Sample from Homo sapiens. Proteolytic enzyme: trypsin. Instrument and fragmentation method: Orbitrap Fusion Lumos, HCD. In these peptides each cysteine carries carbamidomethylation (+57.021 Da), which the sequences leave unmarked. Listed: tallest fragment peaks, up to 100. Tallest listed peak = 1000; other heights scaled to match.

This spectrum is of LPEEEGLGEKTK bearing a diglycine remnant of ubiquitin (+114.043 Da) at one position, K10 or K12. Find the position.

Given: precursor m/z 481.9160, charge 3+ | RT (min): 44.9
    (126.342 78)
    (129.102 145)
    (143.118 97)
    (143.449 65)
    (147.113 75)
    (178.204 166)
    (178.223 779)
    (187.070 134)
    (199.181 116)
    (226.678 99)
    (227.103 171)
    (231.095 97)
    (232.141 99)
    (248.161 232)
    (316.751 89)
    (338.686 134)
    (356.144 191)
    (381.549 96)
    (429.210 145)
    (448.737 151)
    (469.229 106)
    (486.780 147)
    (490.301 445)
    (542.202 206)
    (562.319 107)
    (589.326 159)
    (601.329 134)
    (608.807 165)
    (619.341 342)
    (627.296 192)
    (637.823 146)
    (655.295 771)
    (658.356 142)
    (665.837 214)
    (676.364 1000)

K10, not K12, is consistent with y1 at 147.113 and y2 at 248.161. The position is K10, as in LPEEEGLGEK[GG]TK.

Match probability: 0.99
Identified fragments: 147.113 = y1 | 248.161 = y2 | 490.301 = y3 | 619.341 = y4 | 676.364 = y5 | 338.686 = y5²⁺ | 665.837 = y11²⁺ | 469.229 = b4 | 655.295 = b6 | 129.102 = y1-H2O | 601.329 = y4-H2O | 658.356 = y5-H2O | 627.296 = a6 | 187.070 = int. EG | 227.103 = int. PE | 356.144 = int. PEE | 429.210 = int. GEK[GG]